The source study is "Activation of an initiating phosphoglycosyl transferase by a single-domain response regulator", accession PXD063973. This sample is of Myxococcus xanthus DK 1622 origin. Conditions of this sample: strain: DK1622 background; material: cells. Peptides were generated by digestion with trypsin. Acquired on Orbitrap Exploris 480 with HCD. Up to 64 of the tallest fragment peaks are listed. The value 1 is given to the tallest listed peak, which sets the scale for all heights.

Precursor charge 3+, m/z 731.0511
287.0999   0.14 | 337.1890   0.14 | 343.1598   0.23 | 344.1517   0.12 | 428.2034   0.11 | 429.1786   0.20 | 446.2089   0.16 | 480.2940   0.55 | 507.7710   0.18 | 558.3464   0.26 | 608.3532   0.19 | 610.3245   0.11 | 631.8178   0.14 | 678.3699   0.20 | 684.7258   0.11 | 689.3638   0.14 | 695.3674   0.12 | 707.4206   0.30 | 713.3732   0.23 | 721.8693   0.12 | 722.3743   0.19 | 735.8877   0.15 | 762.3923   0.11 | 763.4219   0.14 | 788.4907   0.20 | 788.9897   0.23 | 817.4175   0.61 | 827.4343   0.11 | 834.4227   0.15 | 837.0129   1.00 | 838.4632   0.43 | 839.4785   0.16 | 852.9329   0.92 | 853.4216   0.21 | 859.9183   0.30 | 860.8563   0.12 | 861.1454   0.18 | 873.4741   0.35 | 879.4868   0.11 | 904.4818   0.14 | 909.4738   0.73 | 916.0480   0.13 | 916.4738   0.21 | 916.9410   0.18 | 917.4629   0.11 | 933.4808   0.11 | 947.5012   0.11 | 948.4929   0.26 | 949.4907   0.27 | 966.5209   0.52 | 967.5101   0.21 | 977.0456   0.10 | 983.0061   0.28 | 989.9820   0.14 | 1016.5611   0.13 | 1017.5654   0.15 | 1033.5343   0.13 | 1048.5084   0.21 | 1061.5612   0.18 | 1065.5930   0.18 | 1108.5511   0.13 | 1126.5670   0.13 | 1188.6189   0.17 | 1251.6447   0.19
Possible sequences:
1. QLGM(+15.99)PAVNLDAVQMVQPHVK (0.90)
Elemental formula: C95H159N27O28S2
Calculated monoisotopic mass: 2190.1289 Da
Error: +1.2 ppm
Intensity explained: 30%
Bonds covered: 9 of 19
Measured neutral mass: 2190.131 Da
Order not shown by the fragments: Q1-M4, P5-V7, N8-L9, D10-A11, P17-K20
Identified fragments: 480.2940 y4; 608.3532 y5; 707.4206 y6; 838.4632 y7; 966.5209 y8; 1065.5930 y9; 1251.6447 y11; 873.4741 y16^2; 446.2089 b4; 713.3732 b7; 1126.5670 b11; 949.4907 y8-NH3; 428.2034 b4-H2O; 429.1786 b4-NH3; 1108.5511 b11-H2O; 343.1598 internal NLD; 610.3245 internal PAVNLD